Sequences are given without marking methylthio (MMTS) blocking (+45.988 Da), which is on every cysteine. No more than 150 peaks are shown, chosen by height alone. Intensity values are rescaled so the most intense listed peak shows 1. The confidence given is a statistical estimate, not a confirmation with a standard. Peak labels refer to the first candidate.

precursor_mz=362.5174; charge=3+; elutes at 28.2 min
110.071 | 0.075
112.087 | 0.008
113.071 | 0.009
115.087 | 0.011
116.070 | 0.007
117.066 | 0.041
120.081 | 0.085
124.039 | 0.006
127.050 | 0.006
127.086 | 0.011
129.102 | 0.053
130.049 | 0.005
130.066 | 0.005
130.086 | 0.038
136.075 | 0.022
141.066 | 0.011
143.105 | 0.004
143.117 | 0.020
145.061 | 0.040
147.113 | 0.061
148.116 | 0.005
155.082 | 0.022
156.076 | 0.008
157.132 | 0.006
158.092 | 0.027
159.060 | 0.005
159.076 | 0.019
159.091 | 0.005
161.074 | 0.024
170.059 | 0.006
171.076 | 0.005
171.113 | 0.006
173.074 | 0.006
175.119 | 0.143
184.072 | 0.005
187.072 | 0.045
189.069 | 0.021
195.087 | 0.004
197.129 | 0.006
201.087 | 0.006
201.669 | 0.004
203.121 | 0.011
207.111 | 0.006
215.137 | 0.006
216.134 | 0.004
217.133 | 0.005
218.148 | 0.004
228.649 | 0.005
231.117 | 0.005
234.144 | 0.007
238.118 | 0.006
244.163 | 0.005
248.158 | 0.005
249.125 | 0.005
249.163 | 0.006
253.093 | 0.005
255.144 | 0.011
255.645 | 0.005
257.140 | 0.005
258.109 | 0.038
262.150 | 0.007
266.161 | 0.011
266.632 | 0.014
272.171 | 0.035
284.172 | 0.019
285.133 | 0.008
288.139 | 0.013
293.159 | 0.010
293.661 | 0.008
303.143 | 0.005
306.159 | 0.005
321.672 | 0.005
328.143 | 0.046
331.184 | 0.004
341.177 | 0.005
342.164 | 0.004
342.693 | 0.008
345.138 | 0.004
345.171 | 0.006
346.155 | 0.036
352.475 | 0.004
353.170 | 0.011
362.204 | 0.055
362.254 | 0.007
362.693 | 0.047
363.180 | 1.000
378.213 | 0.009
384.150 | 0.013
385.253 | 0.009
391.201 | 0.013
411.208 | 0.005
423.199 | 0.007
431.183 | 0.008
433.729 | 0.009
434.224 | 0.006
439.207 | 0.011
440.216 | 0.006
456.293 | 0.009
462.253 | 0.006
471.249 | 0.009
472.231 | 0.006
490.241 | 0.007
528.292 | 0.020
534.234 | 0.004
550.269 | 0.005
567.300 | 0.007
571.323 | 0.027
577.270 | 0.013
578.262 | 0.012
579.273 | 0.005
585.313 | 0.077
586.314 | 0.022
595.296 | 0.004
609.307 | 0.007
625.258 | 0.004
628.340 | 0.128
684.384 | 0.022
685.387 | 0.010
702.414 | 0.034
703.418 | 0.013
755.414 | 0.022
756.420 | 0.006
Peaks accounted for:
147.113	y1
284.172	y2
528.292	y4
585.313	y5
293.159	y5²⁺
684.384	y6
342.693	y6²⁺
755.414	y7
378.213	y7²⁺
471.249	y9²⁺
145.061	b2
129.102	y1-H2O
130.086	y1-NH3
266.161	y2-H2O
433.729	y8-H2O²⁺
434.224	y8-NH3²⁺
127.050	b2-H2O
184.072	b3-H2O
384.150	b5-H2O
117.066	a2
258.109	int GEA
345.138	int SGEA
439.207	int GPFH
110.071	imm(H)
120.081	imm(F)
148.116	y1 M+1
293.661	y5²⁺ M+1
586.314	y5 M+1
685.387	y6 M+1
756.420	y7 M+1
Proposed peptide: GSGEAVGPFHK
Match confidence: secure, 99%
Chemical formula: C48H72N14O15
Calculated mass: 1084.5302 Da
Intensity explained: 25%
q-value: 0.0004
Source protein: Vasopressin V1a receptor (Avpr1a, P30560)
Position in protein: 264-274

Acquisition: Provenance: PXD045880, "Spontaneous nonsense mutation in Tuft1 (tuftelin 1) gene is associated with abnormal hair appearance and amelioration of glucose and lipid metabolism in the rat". In terms of species, the sample is from Rattus norvegicus. The digesting enzyme was trypsin. Fragmentation by HCD; spectra measured on Orbitrap Exploris 480.